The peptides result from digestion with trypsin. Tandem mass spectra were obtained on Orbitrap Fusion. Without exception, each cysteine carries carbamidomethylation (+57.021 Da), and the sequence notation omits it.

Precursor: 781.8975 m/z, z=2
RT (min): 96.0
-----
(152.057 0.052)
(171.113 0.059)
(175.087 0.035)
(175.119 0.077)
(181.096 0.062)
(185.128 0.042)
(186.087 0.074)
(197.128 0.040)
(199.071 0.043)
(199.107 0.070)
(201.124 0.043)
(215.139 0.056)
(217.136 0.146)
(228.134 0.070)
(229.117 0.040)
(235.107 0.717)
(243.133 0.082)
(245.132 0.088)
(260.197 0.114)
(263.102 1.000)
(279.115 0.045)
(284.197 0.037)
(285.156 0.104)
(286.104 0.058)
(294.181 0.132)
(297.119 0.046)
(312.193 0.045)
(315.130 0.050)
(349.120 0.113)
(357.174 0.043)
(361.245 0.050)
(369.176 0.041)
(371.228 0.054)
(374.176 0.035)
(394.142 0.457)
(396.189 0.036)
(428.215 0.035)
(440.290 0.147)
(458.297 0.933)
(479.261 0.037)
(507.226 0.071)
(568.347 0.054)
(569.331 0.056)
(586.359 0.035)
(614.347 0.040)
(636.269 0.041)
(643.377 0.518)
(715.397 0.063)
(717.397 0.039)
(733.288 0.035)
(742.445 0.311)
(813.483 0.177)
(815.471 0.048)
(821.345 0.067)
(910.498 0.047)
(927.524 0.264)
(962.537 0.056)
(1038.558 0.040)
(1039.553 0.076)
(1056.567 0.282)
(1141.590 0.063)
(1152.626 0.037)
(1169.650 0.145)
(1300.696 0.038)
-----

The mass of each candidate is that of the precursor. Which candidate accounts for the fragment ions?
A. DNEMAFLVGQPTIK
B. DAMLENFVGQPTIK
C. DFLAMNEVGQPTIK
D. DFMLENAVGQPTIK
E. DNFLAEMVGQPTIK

DFMLENAVGQPTIK, labeled D. Count of matched b and y ions: 7 for A, 7 for B, 9 for C, 16 for D and 7 for E.

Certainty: near certain, 99%
Explained peaks:
internal-AV: 171.11
internal-PT-H2O: 181.10
internal-NA: 186.09
internal-TI-H2O: 197.13
internal-PT: 199.11
internal-TI: 215.14
internal-ML-CO: 217.14
internal-AVG: 228.13
a2: 235.11
internal-LE: 243.13
internal-ML: 245.13
y2: 260.20
b2: 263.10
internal-FM: 279.12
internal-NAV: 285.16
internal-PTI-H2O: 294.18
internal-ENA-H2O: 297.12
internal-PTI: 312.19
internal-ENA: 315.13
internal-LEN: 357.17
y3: 361.25
internal-MLE: 374.18
b3: 394.14
internal-LENA: 428.22
y4-H2O: 440.29
y4: 458.30
b4: 507.23
y5-H2O: 568.35
y5-NH3: 569.33
y5: 586.36
b5: 636.27
y6: 643.38
b6-NH3: 733.29
y7: 742.45
y8: 813.48
b7: 821.35
y9-NH3: 910.50
y9: 927.52
y10-H2O: 1038.56
y10: 1056.57
y11-NH3: 1152.63
y11: 1169.65
y12: 1300.70